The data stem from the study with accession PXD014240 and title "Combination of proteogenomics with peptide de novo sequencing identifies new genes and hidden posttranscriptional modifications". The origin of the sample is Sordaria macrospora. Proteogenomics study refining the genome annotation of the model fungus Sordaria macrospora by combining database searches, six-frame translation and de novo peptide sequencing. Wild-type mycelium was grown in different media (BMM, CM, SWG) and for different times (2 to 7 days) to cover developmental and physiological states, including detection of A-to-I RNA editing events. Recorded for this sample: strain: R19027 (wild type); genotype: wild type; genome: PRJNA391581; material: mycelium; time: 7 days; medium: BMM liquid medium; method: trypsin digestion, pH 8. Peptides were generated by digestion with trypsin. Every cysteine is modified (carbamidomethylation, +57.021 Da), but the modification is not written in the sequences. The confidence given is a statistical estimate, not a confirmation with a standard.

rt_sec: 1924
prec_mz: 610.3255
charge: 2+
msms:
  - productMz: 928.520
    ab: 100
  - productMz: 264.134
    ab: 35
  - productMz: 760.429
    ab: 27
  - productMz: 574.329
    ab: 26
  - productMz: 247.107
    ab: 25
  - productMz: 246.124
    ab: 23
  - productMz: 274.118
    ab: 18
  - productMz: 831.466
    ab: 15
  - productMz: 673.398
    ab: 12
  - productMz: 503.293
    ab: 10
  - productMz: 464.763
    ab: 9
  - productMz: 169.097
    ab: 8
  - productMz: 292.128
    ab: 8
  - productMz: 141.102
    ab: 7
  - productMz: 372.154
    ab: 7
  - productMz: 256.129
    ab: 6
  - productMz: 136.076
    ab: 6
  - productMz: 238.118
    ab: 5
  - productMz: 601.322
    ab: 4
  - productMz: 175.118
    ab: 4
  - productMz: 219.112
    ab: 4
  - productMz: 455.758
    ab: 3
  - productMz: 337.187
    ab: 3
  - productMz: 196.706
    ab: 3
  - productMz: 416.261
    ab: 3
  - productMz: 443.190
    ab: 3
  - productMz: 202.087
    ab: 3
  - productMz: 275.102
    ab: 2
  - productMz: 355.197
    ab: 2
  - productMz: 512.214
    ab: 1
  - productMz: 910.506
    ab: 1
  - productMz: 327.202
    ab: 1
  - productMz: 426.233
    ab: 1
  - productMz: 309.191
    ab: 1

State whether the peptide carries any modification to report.
Nope.

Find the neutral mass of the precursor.
M = (m/z − 1.00728) × 2 = 1218.636 Da.

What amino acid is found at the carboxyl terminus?
Arginine (R)

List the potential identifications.
QYPASVASGALR (firm)

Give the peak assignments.
| m/z | ion |
|---|---|
| 928.520 | y10+ |
| 264.134 | a2+ |
| 760.429 | y8+ |
| 574.329 | y6+ |
| 274.118 | b2-H2O+ |
| 831.466 | y9+ |
| 673.398 | y7+ |
| 503.293 | y5+ |
| 464.763 | y10++ |
| 169.097 | internal-PA |
| 292.128 | b2+ |
| 141.102 | internal-PA-CO |
| 372.154 | b3-NH3+ |
| 256.129 | internal-PAS |
| 136.076 | imm(Y) |
| 238.118 | internal-PAS-H2O |
| 601.322 | parent-H2O++ |
| 175.118 | y1+ |
| 455.758 | y10-H2O++ |
| 416.261 | y4+ |
| 443.190 | b4-NH3+ |
| 275.102 | b2-NH3+ |
| 355.197 | internal-PASV |
| 910.506 | y10-H2O+ |
| 426.233 | internal-PASVA |

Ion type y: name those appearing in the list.
y1, y4, y5, y6, y7, y8, y9 and y10.